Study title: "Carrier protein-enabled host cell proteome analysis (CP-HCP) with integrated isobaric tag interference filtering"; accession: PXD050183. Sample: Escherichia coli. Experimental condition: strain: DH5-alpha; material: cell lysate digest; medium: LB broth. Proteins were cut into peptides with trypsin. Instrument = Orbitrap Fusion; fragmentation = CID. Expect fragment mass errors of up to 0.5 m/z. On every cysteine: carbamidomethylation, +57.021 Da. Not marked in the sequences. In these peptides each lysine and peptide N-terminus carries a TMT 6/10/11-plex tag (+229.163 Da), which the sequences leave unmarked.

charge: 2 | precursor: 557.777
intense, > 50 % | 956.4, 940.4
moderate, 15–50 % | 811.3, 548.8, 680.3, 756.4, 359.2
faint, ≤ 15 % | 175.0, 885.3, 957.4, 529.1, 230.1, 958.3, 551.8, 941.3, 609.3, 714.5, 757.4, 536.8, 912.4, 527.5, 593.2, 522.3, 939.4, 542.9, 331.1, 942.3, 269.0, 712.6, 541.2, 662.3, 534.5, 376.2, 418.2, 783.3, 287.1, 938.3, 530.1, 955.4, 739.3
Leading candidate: EYSAMER (0.99)
Monoisotopic mass: 1113.5327 Da | Bond coverage: 6 of 6 | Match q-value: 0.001 | Taxon: Escherichia coli | Measured neutral mass: 1113.539 Da
Fragment ions: 940.4: b6; 811.3: b5; 548.8: precursor-H2O++; 680.3: b4; 756.4: y6; 359.2: b1; 175.0: y1; 941.3: b6 isotope; 609.3: b3; 757.4: y6 isotope; 912.4: a6; 593.2: y5; 522.3: b2; 331.1: a1; 662.3: b4-H2O; 418.2: y3-NH3; 783.3: a5; 287.1: y2-NH3; 739.3: y6-NH3